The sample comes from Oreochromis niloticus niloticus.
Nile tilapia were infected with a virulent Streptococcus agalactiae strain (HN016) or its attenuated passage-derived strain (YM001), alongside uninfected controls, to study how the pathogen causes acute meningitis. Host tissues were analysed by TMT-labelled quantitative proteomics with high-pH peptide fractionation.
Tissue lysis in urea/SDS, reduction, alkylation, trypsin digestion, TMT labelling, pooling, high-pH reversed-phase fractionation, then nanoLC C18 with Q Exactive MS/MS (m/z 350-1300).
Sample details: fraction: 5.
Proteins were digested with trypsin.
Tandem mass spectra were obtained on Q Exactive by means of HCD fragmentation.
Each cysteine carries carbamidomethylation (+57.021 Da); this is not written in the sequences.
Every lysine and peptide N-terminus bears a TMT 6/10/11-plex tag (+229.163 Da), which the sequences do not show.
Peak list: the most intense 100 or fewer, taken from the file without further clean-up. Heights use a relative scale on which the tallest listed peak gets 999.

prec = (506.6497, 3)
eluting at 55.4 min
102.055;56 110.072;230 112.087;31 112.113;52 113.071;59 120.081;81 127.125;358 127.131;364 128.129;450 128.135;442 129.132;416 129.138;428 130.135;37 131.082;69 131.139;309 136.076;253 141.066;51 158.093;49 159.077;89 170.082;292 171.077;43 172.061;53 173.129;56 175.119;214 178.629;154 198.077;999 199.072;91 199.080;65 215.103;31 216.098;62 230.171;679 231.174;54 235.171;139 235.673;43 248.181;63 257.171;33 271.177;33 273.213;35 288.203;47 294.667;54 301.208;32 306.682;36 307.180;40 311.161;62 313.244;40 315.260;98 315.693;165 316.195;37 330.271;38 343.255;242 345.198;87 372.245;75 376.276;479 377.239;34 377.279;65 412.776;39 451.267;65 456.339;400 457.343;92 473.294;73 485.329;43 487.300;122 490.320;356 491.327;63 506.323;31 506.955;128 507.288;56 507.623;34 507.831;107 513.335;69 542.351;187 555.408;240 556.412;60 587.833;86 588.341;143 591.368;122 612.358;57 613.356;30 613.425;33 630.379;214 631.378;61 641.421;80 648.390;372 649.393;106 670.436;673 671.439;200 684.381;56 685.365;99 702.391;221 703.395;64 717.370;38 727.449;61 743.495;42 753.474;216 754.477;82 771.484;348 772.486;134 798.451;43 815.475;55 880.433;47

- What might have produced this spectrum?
  * ILVDTVGTNK | 0.99

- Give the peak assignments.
  127.125 reporter ion
127.131 reporter ion
128.129 reporter ion
128.135 reporter ion
129.132 reporter ion
129.138 reporter ion
130.135 reporter ion
131.139 reporter ion
230.171 whole tag
231.174 whole tag isotope
315.260 a1
315.693 y4-18^2
316.195 y4-18^2 isotope
343.255 b1
376.276 y1
377.279 y1 isotope
456.339 b2
457.343 b2 isotope
473.294 y2-17
490.320 y2
491.327 y2 isotope
555.408 b3
556.412 b3 isotope
588.341 y9^2
591.368 y3
630.379 y4-18
631.378 y4-18 isotope
648.390 y4
649.393 y4 isotope
670.436 b4
671.439 b4 isotope
753.474 b5-18
754.477 b5-18 isotope
771.484 b5
772.486 b5 isotope

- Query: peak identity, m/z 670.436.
  It is b4 at m/z 670.436: the first 4 residues (ILVD), charge 1+.

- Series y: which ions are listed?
  y1, y2, y3, y4 and y9.

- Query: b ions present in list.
  b1, b2, b3, b4 and b5.

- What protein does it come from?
  Pumilio homolog 3 (PUM3, I3K4H9), residues 582 to 591.